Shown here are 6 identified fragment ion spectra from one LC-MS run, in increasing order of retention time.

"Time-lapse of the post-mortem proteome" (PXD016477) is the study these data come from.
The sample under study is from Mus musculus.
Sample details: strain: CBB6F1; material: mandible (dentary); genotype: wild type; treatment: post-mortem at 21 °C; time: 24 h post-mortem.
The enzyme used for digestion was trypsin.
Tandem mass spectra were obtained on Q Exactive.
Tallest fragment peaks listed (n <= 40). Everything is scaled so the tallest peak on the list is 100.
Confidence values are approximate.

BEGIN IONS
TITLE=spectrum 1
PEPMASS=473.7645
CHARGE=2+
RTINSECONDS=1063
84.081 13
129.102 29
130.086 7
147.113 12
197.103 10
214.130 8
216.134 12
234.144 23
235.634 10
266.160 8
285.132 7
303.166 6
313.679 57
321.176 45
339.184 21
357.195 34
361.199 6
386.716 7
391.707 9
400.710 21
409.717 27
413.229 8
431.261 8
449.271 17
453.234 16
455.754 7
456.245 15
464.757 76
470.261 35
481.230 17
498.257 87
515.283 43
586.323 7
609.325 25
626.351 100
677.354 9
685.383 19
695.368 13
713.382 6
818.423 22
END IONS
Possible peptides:
- GRFHKSSK (confidence 0.99)
Calculated monoisotopic mass: 945.5144 Da
Cleavages seen: 6 of 7
Taxon: Mus musculus
Residues whose order the peaks leave open: G1-R2
Assignments: {"immonium K-NH3": 84.081, "y1-H2O": 129.102, "y1-NH3": 130.086, "y1": 147.113, "b2-NH3": 197.103, "b2": 214.130, "y2-H2O": 216.134, "y2": 234.144, "int HK": 266.160, "int FH": 285.132, "y3-H2O": 303.166, "b5++": 313.679, "y3": 321.176, "b6++": 357.195, "b3": 361.199, "b7-H2O++": 391.707, "b7++": 400.710, "int FHK": 413.229, "y4-H2O": 431.261, "y4": 449.271, "precursor-H2O++": 464.757, "a4": 470.261, "b4-NH3": 481.230, "b4": 498.257, "b5-NH3": 609.325, "b5": 626.351, "a6": 685.383, "b6-H2O": 695.368, "b6": 713.382}

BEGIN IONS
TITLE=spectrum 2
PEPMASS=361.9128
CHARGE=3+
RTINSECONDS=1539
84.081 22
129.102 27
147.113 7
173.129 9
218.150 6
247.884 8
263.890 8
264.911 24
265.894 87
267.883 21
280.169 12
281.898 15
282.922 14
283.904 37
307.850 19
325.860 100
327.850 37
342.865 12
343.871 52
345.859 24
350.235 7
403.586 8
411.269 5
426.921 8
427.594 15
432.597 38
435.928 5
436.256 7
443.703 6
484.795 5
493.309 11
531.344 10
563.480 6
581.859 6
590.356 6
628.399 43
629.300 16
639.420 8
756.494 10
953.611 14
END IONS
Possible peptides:
- KAKKPTLVAK (confidence 0.90)
Calculated monoisotopic mass: 1082.7176 Da
Cleavages seen: 5 of 9
Taxon: Mus musculus
Residues whose order the peaks leave open: K1-K3, T6-V8
Assignments: {"immonium K-NH3": 84.081, "y1-H2O": 129.102, "y1": 147.113, "y2": 218.150, "y5": 531.344, "y6": 628.399, "y7": 756.494}

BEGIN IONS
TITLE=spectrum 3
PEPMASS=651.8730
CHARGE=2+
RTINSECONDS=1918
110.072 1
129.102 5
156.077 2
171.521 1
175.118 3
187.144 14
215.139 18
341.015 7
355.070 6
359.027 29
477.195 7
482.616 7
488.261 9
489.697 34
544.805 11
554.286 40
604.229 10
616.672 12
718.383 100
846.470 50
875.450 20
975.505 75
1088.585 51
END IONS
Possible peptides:
- TLIEKTNAERK (confidence 0.90)
Calculated monoisotopic mass: 1301.7303 Da
Cleavages seen: 4 of 10
Taxon: Mus musculus
Residues whose order the peaks leave open: T1-L2, T6-K11
Assignments: {"y1-H2O": 129.102, "a2": 187.144, "b2": 215.139, "y8++": 488.261, "y9++": 544.805, "y6": 718.383, "y7": 846.470, "y8": 975.505, "y9": 1088.585}

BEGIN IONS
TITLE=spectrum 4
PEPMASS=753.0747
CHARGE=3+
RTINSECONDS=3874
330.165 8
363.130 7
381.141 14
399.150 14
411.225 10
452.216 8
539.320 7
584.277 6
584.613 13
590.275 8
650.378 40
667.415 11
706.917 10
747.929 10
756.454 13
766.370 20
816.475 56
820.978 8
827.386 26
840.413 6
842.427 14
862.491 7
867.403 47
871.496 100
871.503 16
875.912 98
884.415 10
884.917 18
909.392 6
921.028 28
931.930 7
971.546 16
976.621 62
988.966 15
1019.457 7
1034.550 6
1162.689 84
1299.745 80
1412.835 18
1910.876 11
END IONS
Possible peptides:
- EGETVTEVIHGEPVIKKYTK (confidence 0.99)
Calculated monoisotopic mass: 2256.2002 Da
Cleavages seen: 12 of 19
Taxon: Mus musculus
Residues whose order the peaks leave open: E1-E3, G11-E12, P13-I15, Y18-K20
Assignments: {"int ETV": 330.165, "b4-H2O": 399.150, "y3": 411.225, "y4": 539.320, "y11++": 650.378, "y5": 667.415, "y12++": 706.917, "y13-NH3++": 747.929, "y13++": 756.454, "y14++": 820.978, "b8-H2O": 827.386, "y15-H2O++": 862.491, "y15++": 871.496, "y16++": 921.028, "y17++": 971.546, "y8": 976.621, "y10": 1162.689, "y11": 1299.745, "y12": 1412.835}

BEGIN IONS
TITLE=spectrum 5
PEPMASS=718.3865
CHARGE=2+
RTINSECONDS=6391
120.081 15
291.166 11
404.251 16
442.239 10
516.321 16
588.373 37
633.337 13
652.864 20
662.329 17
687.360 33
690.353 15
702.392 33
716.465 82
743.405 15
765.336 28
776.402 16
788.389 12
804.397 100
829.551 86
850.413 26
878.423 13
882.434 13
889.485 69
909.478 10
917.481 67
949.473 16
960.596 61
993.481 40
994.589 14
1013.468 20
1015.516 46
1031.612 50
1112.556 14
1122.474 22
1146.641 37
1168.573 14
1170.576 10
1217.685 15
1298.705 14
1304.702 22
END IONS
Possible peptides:
- MSADAMLKALLGSK (confidence 0.99)
Calculated monoisotopic mass: 1434.7575 Da
Cleavages seen: 10 of 13
Taxon: Mus musculus
Residues whose order the peaks leave open: A9-L10, G12-K14
Assignments: {"y3": 291.166, "y4": 404.251, "y10++": 516.321, "y6": 588.373, "y13++": 652.864, "y7": 716.465, "y8": 829.551, "y9": 960.596, "y10": 1031.612, "y11": 1146.641, "y12": 1217.685, "y13": 1304.702}

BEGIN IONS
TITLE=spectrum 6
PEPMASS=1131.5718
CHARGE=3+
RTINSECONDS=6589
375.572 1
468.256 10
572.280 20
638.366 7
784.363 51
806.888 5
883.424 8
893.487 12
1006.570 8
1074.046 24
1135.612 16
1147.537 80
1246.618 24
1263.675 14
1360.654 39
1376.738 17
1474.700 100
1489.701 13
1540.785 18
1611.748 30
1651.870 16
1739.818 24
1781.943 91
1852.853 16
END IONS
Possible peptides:
- RVPDGLPSALEQLYLEHNNVYTVPDSYFR (confidence 0.99)
Calculated monoisotopic mass: 3391.6837 Da
Cleavages seen: 15 of 28
Taxon: Mus musculus
Residues whose order the peaks leave open: R1-D4, G5-L6, P7-A9, Y14-E16, Y21-T22, P24-D25, S26-R29
Assignments: {"b4": 468.256, "y4": 572.280, "b6": 638.366, "y6": 784.363, "y7": 883.424, "b9": 893.487, "b10": 1006.570, "b19++": 1074.046, "b11": 1135.612, "y9": 1147.537, "y10": 1246.618, "b12": 1263.675, "y11": 1360.654, "b13": 1376.738, "y12": 1474.700, "y13": 1611.748, "b16": 1781.943}